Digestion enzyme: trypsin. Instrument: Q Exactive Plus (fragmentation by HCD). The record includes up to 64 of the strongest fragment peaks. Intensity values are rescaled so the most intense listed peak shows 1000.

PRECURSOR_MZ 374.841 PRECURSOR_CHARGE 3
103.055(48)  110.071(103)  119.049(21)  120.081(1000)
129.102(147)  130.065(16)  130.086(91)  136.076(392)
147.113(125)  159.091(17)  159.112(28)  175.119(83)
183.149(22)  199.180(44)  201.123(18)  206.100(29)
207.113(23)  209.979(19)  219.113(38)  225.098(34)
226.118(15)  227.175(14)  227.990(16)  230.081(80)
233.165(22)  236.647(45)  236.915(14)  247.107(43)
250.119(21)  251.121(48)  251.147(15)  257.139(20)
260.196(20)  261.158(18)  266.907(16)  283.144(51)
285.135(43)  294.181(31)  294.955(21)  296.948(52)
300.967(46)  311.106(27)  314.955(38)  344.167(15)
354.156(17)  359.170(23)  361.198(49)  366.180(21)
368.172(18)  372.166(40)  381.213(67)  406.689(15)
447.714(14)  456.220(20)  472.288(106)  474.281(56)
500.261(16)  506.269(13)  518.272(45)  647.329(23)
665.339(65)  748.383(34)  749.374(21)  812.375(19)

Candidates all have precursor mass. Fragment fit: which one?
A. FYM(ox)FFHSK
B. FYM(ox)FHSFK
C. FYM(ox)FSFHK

B, i.e. FYM(ox)FHSFK.

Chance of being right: 99%
Matched peaks: {"147.113": "y1", "294.181": "y2", "381.213": "y3", "518.272": "y4", "665.339": "y5", "812.375": "y6", "406.689": "y6^2", "129.102": "y1-18", "130.086": "y1-17", "500.261": "y4-18", "647.329": "y5-18", "283.144": "a2", "225.098": "internal HS", "257.139": "internal FH-28", "285.135": "internal FH", "311.106": "internal YM(ox)", "354.156": "internal FHS-18", "372.166": "internal FHS", "110.071": "Imm-H", "120.081": "Imm-F", "136.076": "Imm-Y"}